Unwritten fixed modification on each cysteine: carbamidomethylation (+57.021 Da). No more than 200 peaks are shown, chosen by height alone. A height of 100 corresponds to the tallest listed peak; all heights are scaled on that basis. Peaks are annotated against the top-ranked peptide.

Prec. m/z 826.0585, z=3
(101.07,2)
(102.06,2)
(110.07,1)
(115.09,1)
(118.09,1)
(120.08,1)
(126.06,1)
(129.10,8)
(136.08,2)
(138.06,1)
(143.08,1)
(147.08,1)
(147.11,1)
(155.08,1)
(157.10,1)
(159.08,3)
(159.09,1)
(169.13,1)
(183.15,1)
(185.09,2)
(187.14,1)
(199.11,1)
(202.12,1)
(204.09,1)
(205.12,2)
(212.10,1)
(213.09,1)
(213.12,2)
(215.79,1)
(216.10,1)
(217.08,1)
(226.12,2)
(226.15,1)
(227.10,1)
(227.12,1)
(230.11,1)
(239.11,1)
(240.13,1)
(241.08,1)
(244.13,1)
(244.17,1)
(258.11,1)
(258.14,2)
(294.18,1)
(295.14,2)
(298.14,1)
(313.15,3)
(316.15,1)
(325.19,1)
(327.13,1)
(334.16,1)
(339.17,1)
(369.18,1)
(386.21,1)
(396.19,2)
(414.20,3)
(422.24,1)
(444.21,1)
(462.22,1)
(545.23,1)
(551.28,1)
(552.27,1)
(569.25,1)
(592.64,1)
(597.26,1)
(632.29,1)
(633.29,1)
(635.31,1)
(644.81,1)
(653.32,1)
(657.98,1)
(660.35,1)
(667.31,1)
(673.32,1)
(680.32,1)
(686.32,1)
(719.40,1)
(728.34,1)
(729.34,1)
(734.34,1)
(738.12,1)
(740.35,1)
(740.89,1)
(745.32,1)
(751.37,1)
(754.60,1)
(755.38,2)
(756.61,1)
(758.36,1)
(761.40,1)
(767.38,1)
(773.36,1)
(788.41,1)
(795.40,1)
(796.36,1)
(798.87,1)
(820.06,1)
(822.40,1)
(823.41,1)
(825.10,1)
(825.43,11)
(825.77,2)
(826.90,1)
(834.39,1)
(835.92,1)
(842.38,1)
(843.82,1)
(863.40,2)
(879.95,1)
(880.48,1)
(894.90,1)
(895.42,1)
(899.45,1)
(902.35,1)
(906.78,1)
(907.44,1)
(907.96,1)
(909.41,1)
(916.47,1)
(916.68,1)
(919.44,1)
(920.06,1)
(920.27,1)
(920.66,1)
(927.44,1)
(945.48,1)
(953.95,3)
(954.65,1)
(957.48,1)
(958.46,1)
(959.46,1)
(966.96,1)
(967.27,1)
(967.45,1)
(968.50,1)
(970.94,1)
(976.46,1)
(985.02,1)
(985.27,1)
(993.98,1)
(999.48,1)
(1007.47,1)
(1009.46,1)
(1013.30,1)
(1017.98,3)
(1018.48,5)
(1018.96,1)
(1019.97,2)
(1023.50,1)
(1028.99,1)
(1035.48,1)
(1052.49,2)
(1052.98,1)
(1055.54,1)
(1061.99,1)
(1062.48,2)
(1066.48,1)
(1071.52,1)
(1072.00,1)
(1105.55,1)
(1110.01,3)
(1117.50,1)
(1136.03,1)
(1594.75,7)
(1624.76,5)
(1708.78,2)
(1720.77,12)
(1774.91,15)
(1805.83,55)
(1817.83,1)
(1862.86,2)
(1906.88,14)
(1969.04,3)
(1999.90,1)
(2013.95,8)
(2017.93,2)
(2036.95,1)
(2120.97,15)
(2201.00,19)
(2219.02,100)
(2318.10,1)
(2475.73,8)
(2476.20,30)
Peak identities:
632.29 → y10++
1594.75 → y13
1708.78 → y14
1805.83 → y15
1906.88 → y16
953.95 → y16++
1017.98 → y17++
2219.02 → y19
1110.01 → y19++
2318.10 → y20
159.08 → b2
258.14 → b3
740.35 → y12-H2O++
894.90 → y15-NH3++
2017.93 → y17-NH3
1009.46 → y17-NH3++
1052.49 → y18-H2O++
1052.98 → y18-NH3++
2201.00 → y19-H2O
240.13 → b3-H2O
552.27 → b6-H2O
653.32 → b7-H2O
820.06 → parent-H2O+++
129.10 → int GV-CO
157.10 → int GV
185.09 → int PS
199.11 → int TP
202.12 → int QT-CO
212.10 → int PN
213.09 → int PD
216.10 → int SQ
230.11 → int QT
295.14 → int PSQ-H2O
313.15 → int PSQ
414.20 → int PSQT
101.07 → immonium Q
136.08 → immonium Y
1018.48 → y17++ isotope
Best match: TGVPSQTPNPYANQRSMPRPDY (strong, 90%)
Chemical formula: C106H162N32O35S
Monoisotopic mass: 2475.1601 Da
Intensity explained: 56%
Bonds covered: 8 of 21
Species: Mus musculus
Neutral mass: 2475.154 Da
Residues the ladder does not order: T1-G2, P4-S5, P10-A12, N13-Y22

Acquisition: Species sampled: Mus musculus. The experiment did not involve protease digestion of the sample. Spectra from Q Exactive.